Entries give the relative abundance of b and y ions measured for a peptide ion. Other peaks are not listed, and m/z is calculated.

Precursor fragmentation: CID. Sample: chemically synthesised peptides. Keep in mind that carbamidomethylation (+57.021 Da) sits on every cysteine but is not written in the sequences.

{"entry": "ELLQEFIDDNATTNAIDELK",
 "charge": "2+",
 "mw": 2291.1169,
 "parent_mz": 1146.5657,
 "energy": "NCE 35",
 "mz_array": [356.2180,389.2395,484.2766,504.2664,538.2852,595.3066,613.3192,617.3505,688.3876,760.3876,802.4305,840.4098,873.4716,903.4782,968.9604,988.4986,1004.5259,1025.5024,1075.5630,1103.5255,1189.6060,1217.5685,1288.6056,1304.6328,1389.6532,1419.6598,1490.7009,1532.7439,1604.7439,1675.7810,1679.8123,1788.8650,1808.8549,1903.8920,1936.9135],
 "intensity_array": [0.034,0.071,0.041,0.376,0.022,0.158,0.106,0.171,0.216,0.149,0.361,0.009,0.296,0.383,0.092,0.201,0.646,0.145,0.336,0.216,0.271,0.061,0.337,0.324,0.102,1.000,0.069,0.341,0.058,0.082,0.298,0.117,0.133,0.048,0.008],
 "assignment": ["b_3","y_3","b_4","y_4","y_10²⁺","y_11²⁺","b_5","y_5","y_6","b_6","y_7","y_15²⁺","b_7","y_8","y_17²⁺","b_8","y_9","y_18²⁺","y_10","b_9","y_11","b_10","b_11","y_12","b_12","y_13","b_13","y_14","b_14","b_15","y_15","b_16","y_16","b_17","y_17"]}

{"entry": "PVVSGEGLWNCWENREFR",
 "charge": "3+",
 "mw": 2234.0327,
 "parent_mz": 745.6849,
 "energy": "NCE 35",
 "mz_array": [226.1186,296.1969,304.1692,322.1874,361.1906,383.2289,440.2504,451.2299,518.7516,569.2930,598.7669,607.3311,626.3144,655.7884,721.3740,739.3985,748.8281,805.3701,833.8808,892.9123,898.4021,925.4778,957.4336,970.4288,1030.9678,1036.4958,1039.5208,1069.4973,1196.5266,1199.5514,1385.6307,1496.6488,1514.6732],
 "intensity_array": [0.001,0.044,0.002,0.041,0.005,0.027,0.007,0.003,0.006,0.026,0.011,0.003,0.008,0.016,0.017,0.003,0.003,0.033,0.209,0.002,0.096,0.006,0.058,1.000,0.005,0.004,0.003,0.150,0.001,0.002,0.001,0.001,0.001],
 "assignment": ["y_3²⁺","b_3","y_4²⁺","y_2","y_5²⁺","b_4","b_5","y_3","y_7²⁺","b_6","y_8²⁺","y_4","b_7","y_9²⁺","y_5","b_8","y_10²⁺","y_11²⁺","y_12²⁺","b_15²⁺","y_13²⁺","b_9","b_16²⁺","y_15²⁺","b_17²⁺","y_7","b_10","y_17²⁺","y_8","b_11","b_12","y_10","b_13"]}

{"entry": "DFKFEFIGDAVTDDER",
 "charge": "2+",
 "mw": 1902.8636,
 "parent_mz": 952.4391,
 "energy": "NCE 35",
 "mz_array": [304.1616,391.1976,419.1885,489.2122,534.2155,538.2660,550.2584,585.7769,619.2884,635.2631,635.3112,667.3086,683.8097,734.3315,743.3484,757.3439,805.3687,814.3770,821.3914,865.3832,894.9256,920.3956,927.4611,977.4171,984.4825,1090.5011,1099.5095,1170.5466,1237.5696,1269.6150,1366.6121,1370.6627,1485.6897,1513.6805,1600.7166,1641.7755,1729.7592,1788.8439],
 "intensity_array": [0.227,0.022,0.101,0.001,0.061,0.136,0.001,0.003,0.011,0.238,0.238,0.175,0.004,0.134,0.002,0.007,0.483,0.177,0.308,0.010,1.000,0.214,0.374,0.911,0.099,0.406,0.235,0.061,0.450,0.118,0.313,0.040,0.115,0.302,0.200,0.005,0.024,0.001],
 "assignment": ["y_2","b_3","y_3","y_9²⁺","y_4","b_4","b_9²⁺","b_10²⁺","y_11²⁺","y_5","b_11²⁺","b_5","y_12²⁺","y_6","b_13²⁺","y_13²⁺","y_7","b_6","y_14²⁺","b_15²⁺","y_15²⁺","y_8","b_7","y_9","b_8","y_10","b_9","b_10","y_11","b_11","y_12","b_12","b_13","y_13","b_14","y_14","b_15","y_15"]}

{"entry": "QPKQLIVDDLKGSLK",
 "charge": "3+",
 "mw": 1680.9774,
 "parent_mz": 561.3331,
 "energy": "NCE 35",
 "mz_array": [174.1181,226.1186,260.1969,266.6763,298.1818,323.2183,347.2289,354.2136,354.7238,380.7318,404.2504,404.2580,438.2453,482.2722,487.7795,519.2849,532.3453,544.3215,595.3562,600.8635,645.4294,664.8928,668.3852,708.4403,711.9012,728.9403,760.4564,768.4432,777.4667,807.5087,875.4833,922.5356,974.5517,1037.5626,1087.6357,1150.6466,1200.7198,1328.7784],
 "intensity_array": [0.003,0.034,0.075,0.034,0.020,0.896,0.034,0.041,0.041,0.828,0.385,0.385,0.299,0.072,0.669,0.095,0.501,0.427,0.067,0.193,0.264,0.225,0.091,0.063,0.101,1.000,0.359,0.659,0.110,0.034,0.582,0.141,0.550,0.014,0.023,0.008,0.009,0.001],
 "assignment": ["y_3²⁺","b_2","y_2","y_5²⁺","b_5²⁺","y_6²⁺","y_3","b_3","b_6²⁺","y_7²⁺","y_4","b_7²⁺","y_8²⁺","b_4","y_9²⁺","b_9²⁺","y_5","y_10²⁺","b_5","y_11²⁺","y_6","y_12²⁺","b_12²⁺","b_6","b_13²⁺","y_13²⁺","y_7","b_14²⁺","y_14²⁺","b_7","y_8","b_8","y_9","b_9","y_10","b_10","y_11","y_12"]}

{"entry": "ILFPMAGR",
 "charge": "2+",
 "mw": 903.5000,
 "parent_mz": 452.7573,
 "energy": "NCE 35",
 "mz_array": [175.1190,227.1754,232.1404,266.1390,303.1775,339.6732,374.2438,396.2153,434.2180,471.2966,531.2708,602.3371,673.3742,678.3392,730.3956,791.4233],
 "intensity_array": [0.006,0.468,0.008,0.024,0.010,0.625,0.406,0.024,0.036,0.006,0.785,0.004,0.007,1.000,0.002,0.025],
 "assignment": ["y_1","b_2","y_2","y_5²⁺","y_3","y_6²⁺","b_3","y_7²⁺","y_4","b_4","y_5","b_5","b_6","y_6","b_7","y_7"]}

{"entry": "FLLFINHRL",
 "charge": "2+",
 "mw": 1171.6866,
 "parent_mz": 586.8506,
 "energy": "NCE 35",
 "mz_array": [261.1598,270.1561,288.2030,326.6981,374.2438,400.2323,425.2619,443.2527,456.7743,513.3163,521.3033,521.3123,539.3049,634.3963,652.3889,748.4392,799.4573,885.4981,912.5414,1025.6255,1041.5992],
 "intensity_array": [0.386,0.011,0.080,0.053,0.221,0.264,0.142,0.018,1.000,0.217,0.666,0.666,0.525,0.044,0.480,0.022,0.607,0.037,0.393,0.009,0.042],
 "assignment": ["b_2","y_4²⁺","y_2","y_5²⁺","b_3","y_6²⁺","y_3","b_7²⁺","y_7²⁺","y_8²⁺","b_8²⁺","b_4","y_4","b_5","y_5","b_6","y_6","b_7","y_7","y_8","b_8"]}

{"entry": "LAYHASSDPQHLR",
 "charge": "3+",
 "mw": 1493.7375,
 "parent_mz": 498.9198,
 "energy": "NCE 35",
 "mz_array": [175.1190,185.1284,213.1346,243.1290,277.1639,278.6476,288.2030,322.1635,325.6903,348.1918,365.6796,383.2037,423.1931,425.2619,426.7198,470.2358,471.7194,485.2507,505.7543,535.7487,553.3205,556.2878,574.2838,604.2782,643.3198,650.3733,655.8154,660.8202,691.3340,730.3519,765.4002,845.3788,852.4323,939.4643,942.4316,1010.5014,1070.4901,1207.5491],
 "intensity_array": [0.024,0.022,0.021,0.010,0.007,0.002,0.039,0.003,1.000,0.013,0.009,0.075,0.030,0.217,0.079,0.117,0.028,0.062,0.056,0.012,0.080,0.049,0.186,0.033,0.017,0.119,0.231,0.018,0.078,0.013,0.012,0.464,0.006,0.008,0.001,0.010,0.010,0.001],
 "assignment": ["y_1","b_2","y_3²⁺","b_4²⁺","y_4²⁺","b_5²⁺","y_2","b_6²⁺","y_5²⁺","b_3","b_7²⁺","y_6²⁺","b_8²⁺","y_3","y_7²⁺","y_8²⁺","b_9²⁺","b_4","y_9²⁺","b_10²⁺","y_4","b_5","y_10²⁺","b_11²⁺","b_6","y_5","y_11²⁺","b_12²⁺","y_12²⁺","b_7","y_6","b_8","y_7","y_8","b_9","y_9","b_10","b_11"]}

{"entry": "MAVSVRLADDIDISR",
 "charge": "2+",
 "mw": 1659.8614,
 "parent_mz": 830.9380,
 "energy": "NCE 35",
 "mz_array": [262.1510,302.1533,375.2350,379.2231,389.1853,417.2036,472.2551,488.2537,490.2620,509.2642,586.3106,587.3148,603.3461,636.8489,644.3549,680.3650,700.3661,718.3730,729.8992,757.4389,765.4177,833.4000,904.4371,943.5030,1017.5211,1058.5299,1171.6140,1173.6222,1272.6907,1286.6409,1359.7227,1399.7250,1458.7911,1486.7570],
 "intensity_array": [0.015,0.012,0.488,0.001,0.010,0.003,0.007,0.005,0.029,0.003,0.027,0.020,0.649,0.026,0.083,0.021,0.042,0.858,0.028,0.045,0.021,0.004,0.089,1.000,0.131,0.762,0.045,0.011,0.002,0.594,0.003,0.048,0.006,0.043],
 "assignment": ["y_2","b_3","y_3","b_7²⁺","b_4","y_7²⁺","b_9²⁺","b_5","y_4","y_9²⁺","b_11²⁺","y_10²⁺","y_5","y_11²⁺","b_6","y_12²⁺","b_13²⁺","y_6","y_13²⁺","b_7","y_14²⁺","y_7","y_8","b_9","y_9","b_10","b_11","y_10","y_11","b_12","y_12","b_13","y_13","b_14"]}

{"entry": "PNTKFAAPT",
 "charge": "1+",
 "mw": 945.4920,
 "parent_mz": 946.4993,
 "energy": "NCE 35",
 "mz_array": [288.1554,313.1506,359.1925,441.2456,506.2609,588.3140,634.3559,659.3511,730.3882,735.4036,827.4410,849.4465],
 "intensity_array": [0.001,0.018,0.005,0.068,0.001,0.044,0.012,0.101,1.000,0.013,0.037,0.002],
 "assignment": ["y_3","b_3","y_4","b_4","y_5","b_5","y_6","b_6","b_7","y_7","b_8","y_8"]}

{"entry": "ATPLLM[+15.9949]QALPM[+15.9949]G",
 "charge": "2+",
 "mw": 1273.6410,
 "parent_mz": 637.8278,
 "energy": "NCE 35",
 "mz_array": [223.0747,270.1448,320.1275,383.2289,433.2115,496.3130,504.2487,632.3073,643.3484,771.4069,779.3427,842.4440,892.4267,955.5281,1005.5107,1052.5809,1102.5635,1203.6112],
 "intensity_array": [0.032,0.013,1.000,0.030,0.206,0.155,0.055,0.002,0.044,0.048,0.217,0.182,0.072,0.926,0.005,0.015,0.033,0.002],
 "assignment": ["y_2","b_3","y_3","b_4","y_4","b_5","y_5","y_6","b_6","b_7","y_7","b_8","y_8","b_9","y_9","b_10","y_10","y_11"]}